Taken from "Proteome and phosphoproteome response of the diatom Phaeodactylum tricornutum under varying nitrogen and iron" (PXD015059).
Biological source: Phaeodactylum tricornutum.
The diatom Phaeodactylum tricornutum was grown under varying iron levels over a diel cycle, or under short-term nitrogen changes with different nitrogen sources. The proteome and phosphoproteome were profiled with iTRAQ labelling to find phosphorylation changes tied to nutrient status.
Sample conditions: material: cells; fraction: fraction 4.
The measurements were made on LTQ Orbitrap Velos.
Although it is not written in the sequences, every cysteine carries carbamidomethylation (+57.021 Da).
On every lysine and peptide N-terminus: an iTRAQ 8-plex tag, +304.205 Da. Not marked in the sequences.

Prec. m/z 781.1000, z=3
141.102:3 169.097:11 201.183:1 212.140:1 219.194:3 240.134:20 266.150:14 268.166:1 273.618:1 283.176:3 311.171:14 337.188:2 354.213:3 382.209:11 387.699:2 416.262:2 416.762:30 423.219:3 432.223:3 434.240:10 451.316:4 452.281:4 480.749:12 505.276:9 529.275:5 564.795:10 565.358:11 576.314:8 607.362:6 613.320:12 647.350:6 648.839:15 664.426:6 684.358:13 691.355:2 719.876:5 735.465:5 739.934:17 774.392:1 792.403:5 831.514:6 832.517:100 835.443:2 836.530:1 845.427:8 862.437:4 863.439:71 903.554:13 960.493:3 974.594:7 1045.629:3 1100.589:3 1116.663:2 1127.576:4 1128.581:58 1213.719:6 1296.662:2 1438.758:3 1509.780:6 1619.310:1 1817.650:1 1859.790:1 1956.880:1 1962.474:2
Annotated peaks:
internal AP-CO	141.102
internal AP	169.097
internal APA	240.134
internal APP	266.150
internal PAV	268.166
internal APAA	311.171
internal APPA	337.188
internal PAVN	382.209
y5^2	416.762
internal PPAPA	434.240
y1	451.316
y6^2	452.281
internal PPAPAA	505.276
y2	565.358
y10^2	607.362
y3	664.426
b4	691.355
y4	735.465
y13^2	739.934
b5-H2O	774.392
b5	792.403
y5	832.517
a6	835.443
b6-H2O	845.427
b6	863.439
y6	903.554
b7	960.493
y7	974.594
y8	1045.629
a9	1100.589
y9	1116.663
b9	1128.581
y10	1213.719
b11	1296.662
b14	1509.780
Sequence: AEGETAPPAPAAAAPAVNK (firm, 99%)
Mass error: -5.0 ppm
Share of listed intensity explained: 78%
Backbone bonds with an ion: 14 of 18
Observed mass: 2340.278 Da